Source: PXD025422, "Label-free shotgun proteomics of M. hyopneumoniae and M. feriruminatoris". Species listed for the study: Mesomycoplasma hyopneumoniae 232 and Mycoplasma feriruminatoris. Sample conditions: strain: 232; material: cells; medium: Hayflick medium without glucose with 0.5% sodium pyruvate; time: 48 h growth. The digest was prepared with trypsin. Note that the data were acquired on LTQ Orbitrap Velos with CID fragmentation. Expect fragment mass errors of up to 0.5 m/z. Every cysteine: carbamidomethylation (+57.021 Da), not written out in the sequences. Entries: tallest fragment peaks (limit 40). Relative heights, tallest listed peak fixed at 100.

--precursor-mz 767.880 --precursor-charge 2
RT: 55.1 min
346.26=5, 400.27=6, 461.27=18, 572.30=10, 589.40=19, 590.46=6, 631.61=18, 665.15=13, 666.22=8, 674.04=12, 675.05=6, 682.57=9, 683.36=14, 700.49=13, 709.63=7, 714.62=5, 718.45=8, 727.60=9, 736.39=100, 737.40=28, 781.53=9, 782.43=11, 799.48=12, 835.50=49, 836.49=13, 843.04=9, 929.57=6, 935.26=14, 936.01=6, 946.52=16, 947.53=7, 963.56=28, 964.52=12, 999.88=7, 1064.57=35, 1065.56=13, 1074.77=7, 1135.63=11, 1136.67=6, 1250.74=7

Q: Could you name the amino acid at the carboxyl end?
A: K (lysine).

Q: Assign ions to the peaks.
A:
* 346.26 = y3 +AQK
* 461.27 = y4 +D
* 589.40 = y5 +Q
* 736.39 = y6 +F
* 835.50 = y7 +V
* 963.56 = y8 +Q
* 1064.57 = y9 +T
* 1135.63 = y10 +A
* 1250.74 = y11 +D
* 400.27 = b4
* 572.30 = b6 +AT
* 700.49 = b7 +Q
* 799.48 = b8 +V
* 946.52 = b9 +F
* 1074.77 = b10 +Q
* 674.04 = y12-H2O++
* 709.63 = y13-H2O++
* 683.36 = b7-NH3
* 781.53 = b8-H2O
* 782.43 = b8-NH3
* 929.57 = b9-NH3
* 590.46 = y5 isotope
* 737.40 = y6 isotope
* 836.49 = y7 isotope
* 947.53 = b9 isotope
* 964.52 = y8 isotope
* 1065.56 = y9 isotope
* 1136.67 = y10 isotope

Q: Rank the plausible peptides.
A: VANDATQVFQDAQK
ID confidence: almost certain

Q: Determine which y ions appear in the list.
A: y3, y4, y5, y6, y7, y8, y9, y10 and y11.

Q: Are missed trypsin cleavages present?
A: None present.